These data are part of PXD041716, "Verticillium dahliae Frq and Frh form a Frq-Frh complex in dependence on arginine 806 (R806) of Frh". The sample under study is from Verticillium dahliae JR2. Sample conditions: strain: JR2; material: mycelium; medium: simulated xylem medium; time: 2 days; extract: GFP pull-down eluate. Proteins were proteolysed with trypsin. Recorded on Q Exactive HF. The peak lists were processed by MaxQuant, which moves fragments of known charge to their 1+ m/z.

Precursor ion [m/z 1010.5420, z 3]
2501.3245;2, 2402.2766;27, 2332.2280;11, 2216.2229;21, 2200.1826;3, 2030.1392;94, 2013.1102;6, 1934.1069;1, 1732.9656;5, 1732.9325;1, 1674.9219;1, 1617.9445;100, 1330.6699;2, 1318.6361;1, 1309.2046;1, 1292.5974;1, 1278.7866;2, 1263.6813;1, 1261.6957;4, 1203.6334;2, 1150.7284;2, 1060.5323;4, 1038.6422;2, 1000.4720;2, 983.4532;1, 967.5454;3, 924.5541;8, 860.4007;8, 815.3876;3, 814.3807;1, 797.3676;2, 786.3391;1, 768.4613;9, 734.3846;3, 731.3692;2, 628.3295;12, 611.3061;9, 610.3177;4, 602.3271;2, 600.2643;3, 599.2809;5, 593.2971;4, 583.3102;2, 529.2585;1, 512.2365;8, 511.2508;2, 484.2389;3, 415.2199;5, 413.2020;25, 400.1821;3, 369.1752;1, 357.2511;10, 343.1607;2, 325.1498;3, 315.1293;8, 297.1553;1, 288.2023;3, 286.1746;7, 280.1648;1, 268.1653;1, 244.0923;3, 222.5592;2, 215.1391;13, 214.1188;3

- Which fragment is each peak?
  214.1188: internal-NV, 215.1391: b2, 244.0923: internal-EN, 268.1653: b3-H2O, 286.1746: b3, 315.1293: internal-AEN, 325.1498: internal-ENV-H2O, 343.1607: internal-ENV, 357.2511: y3, 400.1821: internal-NVAD, 413.2020: internal-PSLD, 415.2199: b4, 511.2508: b5-H2O, 512.2365: b5-NH3, 529.2585: b5, 610.3177: b6-H2O, 611.3061: b6-NH3, 628.3295: b6, 768.4613: y7, 797.3676: b8-NH3, 814.3807: b8, 924.5541: y8, 983.4532: b9-NH3, 1000.4720: b9, 1150.7284: y10, 1278.7866: y11, 1617.9445: y14, 1732.9656: y15, 2013.1102: y18-NH3, 2030.1392: y18, 2216.2229: y19, 2402.2766: y21, 2501.3245: y22

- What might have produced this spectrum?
  TLAENVADWPSLDPNQQIIRPLSNPIK [near certain]

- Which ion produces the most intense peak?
  The m/z 1617.9445 peak is y14, meaning the last 14 residues (PNQQIIRPLSNPIK), charge 1+.

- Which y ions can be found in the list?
  y3, y7, y8, y10, y11, y14, y15, y18, y19, y21 and y22.

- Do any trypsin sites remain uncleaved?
  No.